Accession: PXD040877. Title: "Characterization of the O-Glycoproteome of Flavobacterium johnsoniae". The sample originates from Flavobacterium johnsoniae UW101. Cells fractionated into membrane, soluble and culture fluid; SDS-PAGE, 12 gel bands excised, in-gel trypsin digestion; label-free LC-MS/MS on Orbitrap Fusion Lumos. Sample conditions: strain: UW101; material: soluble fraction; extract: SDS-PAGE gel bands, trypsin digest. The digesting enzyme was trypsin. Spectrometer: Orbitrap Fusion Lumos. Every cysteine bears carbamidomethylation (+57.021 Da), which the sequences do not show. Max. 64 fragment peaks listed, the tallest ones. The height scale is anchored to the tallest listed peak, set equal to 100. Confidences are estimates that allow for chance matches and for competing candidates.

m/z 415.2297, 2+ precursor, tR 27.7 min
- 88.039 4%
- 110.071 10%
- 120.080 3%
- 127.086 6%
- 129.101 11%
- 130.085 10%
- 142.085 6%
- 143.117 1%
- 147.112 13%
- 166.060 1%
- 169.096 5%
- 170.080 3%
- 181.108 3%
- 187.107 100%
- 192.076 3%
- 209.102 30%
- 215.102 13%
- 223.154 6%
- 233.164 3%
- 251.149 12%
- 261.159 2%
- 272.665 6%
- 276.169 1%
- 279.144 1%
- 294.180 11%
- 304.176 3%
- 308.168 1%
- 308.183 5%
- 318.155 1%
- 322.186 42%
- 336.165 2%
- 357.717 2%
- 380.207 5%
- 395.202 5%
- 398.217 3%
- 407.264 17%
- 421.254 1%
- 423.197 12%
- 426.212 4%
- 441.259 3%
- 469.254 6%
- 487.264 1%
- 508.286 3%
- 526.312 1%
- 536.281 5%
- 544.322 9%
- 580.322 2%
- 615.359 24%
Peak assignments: 147.112 is y1 | 294.180 is y2 | 407.264 is y3 | 544.322 is y4 | 272.665 is y4 2+ | 615.359 is y5 | 308.183 is y5 2+ | 357.717 is y6 2+ | 215.102 is b2 | 423.197 is b4 | 536.281 is b5 | 129.101 is y1-H2O | 130.085 is y1-NH3 | 276.169 is y2-H2O | 526.312 is y4-H2O | 88.039 is a1 | 187.107 is a2 | 395.202 is a4 | 508.286 is a5 | 181.108 is internal-AH-CO | 209.102 is internal-AH | 223.154 is internal-HL-CO | 233.164 is internal-LF-CO | 251.149 is internal-HL | 261.159 is internal-LF | 308.168 is internal-VAH | 322.186 is internal-AHL | 398.217 is internal-HLF | 421.254 is internal-VAHL | 469.254 is internal-AHLF | 110.071 is H immonium | 120.080 is F immonium
Call: DVAHLFK (confidence 99%)
Elemental formula: C39H60N10O10
Theoretical neutral mass: 828.4494 Da
Share of listed intensity explained: 89%
Bond coverage: 6 of 6
From protein: Microbial-type PARG catalytic domain-containing protein (Fjoh_0754, A5FLY2)
Organism: Flavobacterium johnsoniae
Observed mass: 828.445 Da
Stretches of unproven order: none